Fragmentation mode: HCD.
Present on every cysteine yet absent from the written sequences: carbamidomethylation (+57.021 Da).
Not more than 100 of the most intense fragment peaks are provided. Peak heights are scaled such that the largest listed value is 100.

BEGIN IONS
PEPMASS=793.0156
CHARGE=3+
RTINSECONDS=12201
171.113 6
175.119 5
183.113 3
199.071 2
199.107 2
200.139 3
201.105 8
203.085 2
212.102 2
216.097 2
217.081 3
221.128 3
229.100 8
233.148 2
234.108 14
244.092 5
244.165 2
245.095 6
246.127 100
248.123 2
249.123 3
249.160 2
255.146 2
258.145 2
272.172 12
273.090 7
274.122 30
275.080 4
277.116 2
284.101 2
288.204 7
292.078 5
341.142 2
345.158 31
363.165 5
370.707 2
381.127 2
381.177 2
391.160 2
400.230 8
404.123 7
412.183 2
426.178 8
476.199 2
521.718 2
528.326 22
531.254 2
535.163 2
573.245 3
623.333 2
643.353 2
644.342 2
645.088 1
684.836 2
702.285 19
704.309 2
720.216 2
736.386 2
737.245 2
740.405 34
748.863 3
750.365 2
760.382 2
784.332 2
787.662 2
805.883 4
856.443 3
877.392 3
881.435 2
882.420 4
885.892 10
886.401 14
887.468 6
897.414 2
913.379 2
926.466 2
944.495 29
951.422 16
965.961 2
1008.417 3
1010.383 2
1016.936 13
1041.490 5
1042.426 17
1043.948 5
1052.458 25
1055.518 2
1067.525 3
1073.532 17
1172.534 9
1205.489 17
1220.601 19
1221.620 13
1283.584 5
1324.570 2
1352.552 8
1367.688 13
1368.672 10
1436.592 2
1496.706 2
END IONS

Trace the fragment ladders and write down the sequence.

With m/z 793.0156 and charge 3+, the precursor has a neutral mass of 2376.025 Da.

y-ion ladder, read starting at the C-terminus, from H2O plus a proton (19.018):
y1 175.119: +156.101 = R
y2 272.172: +97.053 = P
y3 400.230: +128.058 = Q
y4 528.326: +128.096 = K
y5 643.353: +115.027 = D
y6 740.405: +97.052 = P
y7 887.468: +147.063 = F
y8 944.495: +57.027 = G
y9 1073.532: +129.037 = E
y10 1220.601: +147.069 = F
y12 1496.706: +276.105 = possibly E + F
Between the last y ion and the whole peptide (MH+): 880.33 = an open gap

From a start of one proton (1.007), the b ions read from the N-terminal end:
b2 274.122: +273.115 = possibly C(+57.02) + L/I, or S + W
b3 345.158: +71.036 = A
b4 476.199: +131.041 = M

Across the two ladders, b 476.199 to the complement of y 1496.706: 405.13 = an open gap

What the steps support is <273.115>AM<405.13><276.105>FEGFPDKQPR; they leave the rest open.

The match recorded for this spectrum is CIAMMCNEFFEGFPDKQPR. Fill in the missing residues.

C[Carbamidomethyl]I accounts for the 273.115 gap (calc. 273.115).
MC[Carbamidomethyl]N accounts for the 405.13 gap (calc. 405.114).
EF accounts for the 276.105 gap (calc. 276.111).
Total: 2376.016 Da calculated, 2376.025 Da from the precursor.

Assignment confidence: high
Matched peaks: 246.127 = a2+; 740.405 = y6+; 345.158 = b3+; 274.122 = b2+; 944.495 = y8+; 1052.458 = y17++; 528.326 = y4+; 1220.601 = y10+; 1073.532 = y9+; 951.422 = y15++; 886.401 = y14++ iso1; 1016.936 = y16++; 272.172 = y2+; 885.892 = y14++; 400.230 = y3+; 404.123 = internal-CNE; 887.468 = y7+; 1043.948 = y17-NH3++; 175.119 = y1+; 244.092 = internal-NE; 292.078 = internal-MC; 805.883 = y13++; 275.080 = internal-CN; 249.123 = internal-EF-CO; 1008.417 = y16-NH3++; 877.392 = y14-NH3++; 748.863 = y12++; 1055.518 = y9-H2O+; 643.353 = y5+; 391.160 = internal-NEF; 203.085 = internal-AM; 1496.706 = y12+; 535.163 = internal-MCNE; 216.097 = internal-NE-CO; 370.707 = y6++; 476.199 = b4+; 277.116 = internal-EF; 255.146 = y2-NH3+